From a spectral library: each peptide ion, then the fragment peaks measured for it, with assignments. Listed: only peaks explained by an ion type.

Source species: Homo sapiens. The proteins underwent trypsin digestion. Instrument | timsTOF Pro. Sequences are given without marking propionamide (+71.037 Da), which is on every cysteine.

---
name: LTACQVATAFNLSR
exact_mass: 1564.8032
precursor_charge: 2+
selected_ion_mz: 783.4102
productMz: [246.093, 262.150, 268.167, 303.115, 375.238, 402.181, 432.228, 460.228, 475.200, 489.278, 544.795, 588.287, 636.350, 640.826, 659.353, 667.825, 669.342, 670.330, 687.345, 690.350, 707.383, 758.388, 774.410, 774.898, 808.433, 841.417, 861.455, 879.468, 912.463, 930.483, 978.534, 1089.575, 1106.600, 1280.628, 1351.684]
int: [386, 397, 518, 639, 468, 782, 735, 771, 676, 1622, 493, 1748, 3252, 1415, 406, 634, 619, 415, 1501, 552, 2717, 897, 422, 2142, 4741, 484, 557, 9999, 520, 427, 5981, 454, 2854, 728, 495]
label: ["int. AC", "y2", "b3-H2O", "int. CQ", "y3", "int. CQV", "a4", "b4", "int. TACQ", "y4", "y10-H2O++", "b5", "y5", "y11++", "a6", "y12-NH3++", "b6-H2O", "b6-NH3", "b6", "y6-NH3", "y6", "b7", "p-H2O++", "p-NH3++", "y7", "b8-H2O", "y8-H2O", "y8", "b9-H2O", "b9", "y9", "y10-NH3", "y10", "y11", "y12"]
Match confidence: 0.99

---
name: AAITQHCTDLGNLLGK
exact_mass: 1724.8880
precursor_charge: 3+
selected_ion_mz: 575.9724
productMz: [601.370, 621.321, 685.348, 714.451, 727.367, 735.873, 752.877, 783.410, 792.414, 792.915, 827.940, 829.480, 1012.458]
int: [3642, 3513, 1810, 1950, 1810, 9999, 1088, 1315, 2986, 4772, 2759, 1346, 1013]
label: ["y6", "y11++", "y12++", "y7", "y13-NH3++", "y13++", "b14-H2O++", "y14-H2O++", "y14++", "y14++ iso1", "y15++", "y8", "b9"]
Match confidence: 0.99

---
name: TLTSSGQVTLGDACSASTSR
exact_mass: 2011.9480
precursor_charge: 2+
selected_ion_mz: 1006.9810
productMz: [262.151, 403.221, 450.229, 472.241, 521.274, 608.302, 657.321, 675.331, 756.381, 774.399, 782.346, 849.391, 853.378, 857.429, 875.448, 968.412, 970.528, 988.528, 997.974, 1025.432, 1138.513, 1231.614, 1239.564, 1338.624, 1388.649, 1523.698, 1610.729]
int: [667, 907, 2923, 740, 2966, 3410, 1161, 4221, 3032, 9395, 3271, 1437, 2923, 2097, 3445, 1277, 3497, 2655, 4447, 9999, 4093, 1546, 8856, 5152, 631, 573, 1262]
label: ["y2", "b4", "y4", "b5-H2O", "y5", "y6", "b7-H2O", "b7", "b8-H2O", "b8", "y7", "y17++", "y8", "b9-H2O", "b9", "y9", "b10-H2O", "b10", "p-H2O++", "y10", "y11", "b13", "y12", "y13", "b14-NH3", "y15", "y16"]
Match confidence: 0.99